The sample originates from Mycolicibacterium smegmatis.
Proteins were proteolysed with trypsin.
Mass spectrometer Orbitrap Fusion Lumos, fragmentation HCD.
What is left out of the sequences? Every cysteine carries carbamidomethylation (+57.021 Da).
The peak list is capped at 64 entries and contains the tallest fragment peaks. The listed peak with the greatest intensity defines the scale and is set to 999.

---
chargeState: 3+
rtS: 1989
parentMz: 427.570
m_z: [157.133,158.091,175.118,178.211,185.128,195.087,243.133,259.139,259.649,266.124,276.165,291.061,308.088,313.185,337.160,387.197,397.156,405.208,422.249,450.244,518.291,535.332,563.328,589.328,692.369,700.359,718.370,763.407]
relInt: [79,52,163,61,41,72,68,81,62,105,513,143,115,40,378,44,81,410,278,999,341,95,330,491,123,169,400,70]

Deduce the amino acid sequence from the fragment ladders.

The precursor appears at m/z 427.570 with charge 3+; its neutral mass is 1279.688 Da.

Beginning at water plus a proton (19.018), read the y ions from the C-terminus:
y1 175.118: +156.100 = R
y2 276.165: +101.047 = T
y3 405.208: +129.043 = E
y4 518.291: +113.083 = L/I
y5 589.328: +71.037 = A
y6 718.370: +129.042 = E
Step from the final y ion to the whole peptide (MH+): 562.33 = a gap that this step does not resolve

b series, reading in from the N-terminus, initial value a proton (1.007):
b2 195.087: +194.080 = a gap that may be G + H (this step gives no order)
b3 266.124: +71.037 = A
b4 337.160: +71.036 = A
b5 450.244: +113.084 = L/I
b6 563.328: +113.084 = L/I
b7 692.369: +129.041 = E
b8 763.407: +71.038 = A

Combined: [194.080]AALLEALETR. These steps give only the mass of each gap. L stands for leucine or isoleucine, which have the same mass.

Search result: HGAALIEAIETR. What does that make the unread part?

The gap of 194.080 is HG, calculated 194.080.
Calculated mass 1279.688 Da; observed 1279.688 Da.

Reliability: near certain
Explained peaks: 157.133 AL-CO internal; 158.091 y1-NH3; 175.118 y1; 185.128 AL internal; 195.087 b2; 243.133 IE internal; 259.139 y2-NH3; 259.649 y4 2+; 266.124 b3; 276.165 y2; 313.185 GAAL internal; 337.160 b4; 387.197 y3-H2O; 405.208 y3; 422.249 a5; 450.244 b5; 518.291 y4; 535.332 a6; 563.328 b6; 589.328 y5; 692.369 b7; 700.359 y6-H2O; 718.370 y6; 763.407 b8